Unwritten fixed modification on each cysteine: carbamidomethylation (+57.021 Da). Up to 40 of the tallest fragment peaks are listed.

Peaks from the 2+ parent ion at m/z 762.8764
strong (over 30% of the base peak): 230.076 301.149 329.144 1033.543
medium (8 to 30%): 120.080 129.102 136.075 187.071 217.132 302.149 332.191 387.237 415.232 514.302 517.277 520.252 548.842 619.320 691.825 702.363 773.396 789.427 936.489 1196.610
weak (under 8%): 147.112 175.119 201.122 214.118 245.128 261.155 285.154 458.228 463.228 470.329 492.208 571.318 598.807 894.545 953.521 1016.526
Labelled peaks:
imm F	120.080
y1-H2O+	129.102
imm Y	136.075
y1+	147.112
int PF-CO	217.132
b2+	230.076
int PF	245.128
y2+	261.155
a3+	301.149
int PFG	302.149
b3+	329.144
y3+	332.191
int PFGI	415.232
y4+	463.228
b4+	492.208
int PFGIV	514.302
y10++	517.277
y5+	520.252
int PFGIVG	571.318
y11++	598.807
y6+	619.320
y8+	789.427
y9+	936.489
y10-NH3+	1016.526
y10+	1033.543
y11+	1196.610
Proposed sequence: [+43.0058]-GEVYPFGIVGMANK, probability 99%
Precursor mass error: -3.9 ppm | Cleavages seen: 11 of 13 | From protein: Cold shock domain-containing protein E1 (CSDE1, O75534) | Neutral mass: 1523.738 Da | Residues whose order the peaks leave open: G1-E2, G7-I8

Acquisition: Species of origin: Homo sapiens. The sample: run type: fraction series; strain: HEK293; material: cells; dose: 1 mg peptide; fraction: 01. Digested with trypsin. Fragmentation: HCD.